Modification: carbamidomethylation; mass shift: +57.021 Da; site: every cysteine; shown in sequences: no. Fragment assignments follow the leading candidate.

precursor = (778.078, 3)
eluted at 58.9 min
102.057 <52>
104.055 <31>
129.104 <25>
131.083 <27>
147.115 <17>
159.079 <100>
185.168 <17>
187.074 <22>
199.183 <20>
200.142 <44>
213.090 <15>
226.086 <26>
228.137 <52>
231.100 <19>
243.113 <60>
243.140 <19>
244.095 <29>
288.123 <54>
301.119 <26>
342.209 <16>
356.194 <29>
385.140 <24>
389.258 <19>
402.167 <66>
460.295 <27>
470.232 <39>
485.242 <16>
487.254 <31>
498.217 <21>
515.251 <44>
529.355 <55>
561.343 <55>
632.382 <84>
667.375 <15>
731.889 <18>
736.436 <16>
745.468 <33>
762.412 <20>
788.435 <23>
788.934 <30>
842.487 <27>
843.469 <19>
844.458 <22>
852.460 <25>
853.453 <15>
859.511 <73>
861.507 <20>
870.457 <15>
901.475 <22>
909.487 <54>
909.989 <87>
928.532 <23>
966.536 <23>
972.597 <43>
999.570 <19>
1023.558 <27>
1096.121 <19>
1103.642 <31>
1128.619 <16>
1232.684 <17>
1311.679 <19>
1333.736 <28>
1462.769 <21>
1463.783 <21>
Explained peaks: E immonium = 102.057 | M immonium = 104.055 | y1-H2O = 129.104 | a2 = 131.083 | y1 = 147.115 | b2 = 159.079 | int. GE = 187.074 | int. NI-CO = 200.142 | int. ET-H2O = 213.090 | int. EN-H2O = 226.086 | int. NI = 228.137 | int. ET = 231.100 | int. NQ = 243.113 | int. EN = 244.095 | b3 = 288.123 | int. GEN = 301.119 | b4-NH3 = 385.140 | y3 = 389.258 | b4 = 402.167 | y4 = 460.295 | int. NQLE = 485.242 | b5 = 515.251 | y5 = 561.343 | y6 = 632.382 | y12++ = 667.375 | y13++ = 731.889 | y7 = 745.468 | y14++ = 788.435 | y14++ 13C = 788.934 | y8-NH3 = 842.487 | y15-H2O++ = 843.469 | y15++ = 852.460 | y8 = 859.511 | y16++ = 909.487 | y16++ 13C = 909.989 | y9 = 972.597 | y10 = 1103.642 | y11 = 1232.684 | y12 = 1333.736 | y13 = 1462.769 | y13 13C = 1463.783
Proposed peptides:
- TGENINQLETEMLNLATANKK [very strong]
Mods: none
Theoretical neutral mass: 2331.1740 Da
Share of listed intensity explained: 74%
Cleavages seen: 18 of 20
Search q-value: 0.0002
Source protein: GTP-binding protein (CNY62_11355, A0A1D2LCW5)
Taxon: Brochothrix thermosphacta
Measured neutral mass: 2331.212 Da

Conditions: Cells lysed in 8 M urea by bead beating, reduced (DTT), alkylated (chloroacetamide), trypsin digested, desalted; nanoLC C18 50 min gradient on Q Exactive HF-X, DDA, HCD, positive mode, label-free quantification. Sample conditions: material: bacterial cells; medium: meat simulation medium; time: exponential growth phase. Protein digestion was performed with trypsin. Instrument used: Q Exactive HF-X. Fragmentation used: HCD.